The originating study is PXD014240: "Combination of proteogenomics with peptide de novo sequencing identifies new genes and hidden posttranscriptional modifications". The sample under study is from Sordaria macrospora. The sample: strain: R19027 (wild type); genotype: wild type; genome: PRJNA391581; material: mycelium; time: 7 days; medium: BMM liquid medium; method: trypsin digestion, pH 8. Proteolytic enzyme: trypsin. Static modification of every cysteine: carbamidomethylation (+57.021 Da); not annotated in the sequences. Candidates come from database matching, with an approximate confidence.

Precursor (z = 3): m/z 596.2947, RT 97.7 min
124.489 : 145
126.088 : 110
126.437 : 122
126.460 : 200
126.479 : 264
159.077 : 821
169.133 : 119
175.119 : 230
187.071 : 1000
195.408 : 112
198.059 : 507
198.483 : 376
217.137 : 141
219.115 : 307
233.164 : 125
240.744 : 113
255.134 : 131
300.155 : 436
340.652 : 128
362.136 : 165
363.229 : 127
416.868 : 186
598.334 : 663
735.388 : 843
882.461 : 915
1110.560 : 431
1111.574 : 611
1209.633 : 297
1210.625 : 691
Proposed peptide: DALMM[Oxidation]VDLFHYFIR
How sure: possible, 55%
Other candidates: DALM[Oxidation]MVDLFHYFIR (possible, 40%)
These differ only in where the modification sits.
Organism: Sordaria macrospora
Fragment annotation under the best match:
159.08,a(2)
175.12,y(1)
187.07,b(2)
300.16,b(3)
362.14,internal M[Oxidation]VD
598.33,y(4)
735.39,y(5)
882.46,y(6)
1209.63,y(9)